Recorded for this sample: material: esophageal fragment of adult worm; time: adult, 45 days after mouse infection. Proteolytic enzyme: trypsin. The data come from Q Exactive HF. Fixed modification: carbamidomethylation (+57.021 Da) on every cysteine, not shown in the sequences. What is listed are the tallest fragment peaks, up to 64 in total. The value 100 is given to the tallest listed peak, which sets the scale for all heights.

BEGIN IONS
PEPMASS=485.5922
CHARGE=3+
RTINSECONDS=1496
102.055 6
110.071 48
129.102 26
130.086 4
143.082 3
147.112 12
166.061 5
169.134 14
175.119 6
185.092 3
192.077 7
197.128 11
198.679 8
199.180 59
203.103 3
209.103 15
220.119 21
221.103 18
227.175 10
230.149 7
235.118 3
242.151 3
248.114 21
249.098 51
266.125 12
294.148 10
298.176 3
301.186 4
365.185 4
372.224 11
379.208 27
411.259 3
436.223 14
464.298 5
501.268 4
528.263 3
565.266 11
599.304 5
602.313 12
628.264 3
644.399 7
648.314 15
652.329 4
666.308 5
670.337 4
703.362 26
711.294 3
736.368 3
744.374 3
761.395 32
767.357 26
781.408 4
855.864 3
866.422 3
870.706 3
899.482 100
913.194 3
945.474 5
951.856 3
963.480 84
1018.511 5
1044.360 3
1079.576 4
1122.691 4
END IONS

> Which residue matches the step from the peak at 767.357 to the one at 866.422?
Spacing 99.065 -> valine (V), residue mass 99.068.

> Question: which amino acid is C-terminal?
Lysine (K).

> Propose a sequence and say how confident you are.
1) IIQHPVTTEAAM[Oxidation]K [confident]

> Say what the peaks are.
immonium E = 102.06, immonium H = 110.07, y1-H2O = 129.10, y1-NH3 = 130.09, y1 = 147.11, a2 = 199.18, b2 = 227.18, y2-CH4SO = 230.15, y2 = 294.15, PVT internal = 298.18, y3-CH4SO = 301.19, y3 = 365.19, y4-CH4SO = 372.22, IQH internal = 379.21, y4 = 436.22, b9-H2O²⁺ = 501.27, PVTTE internal = 528.26, y5 = 565.27, PVTTEA internal = 599.30, y6-CH4SO = 602.31, y6 = 666.31, y7-CH4SO = 703.36, y7 = 767.36, y8 = 866.42, y9-CH4SO = 899.48, y9-H2O = 945.47, y9 = 963.48

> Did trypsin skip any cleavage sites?
None present.

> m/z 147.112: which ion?
The ion at m/z 147.112 is y1, corresponding to the last residue (K), charge 1+.

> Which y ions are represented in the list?
y1, y2, y3, y4, y5, y6, y7, y8 and y9.

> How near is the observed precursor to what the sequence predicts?
-3.5 ppm, based on a calculated m/z of 485.5939.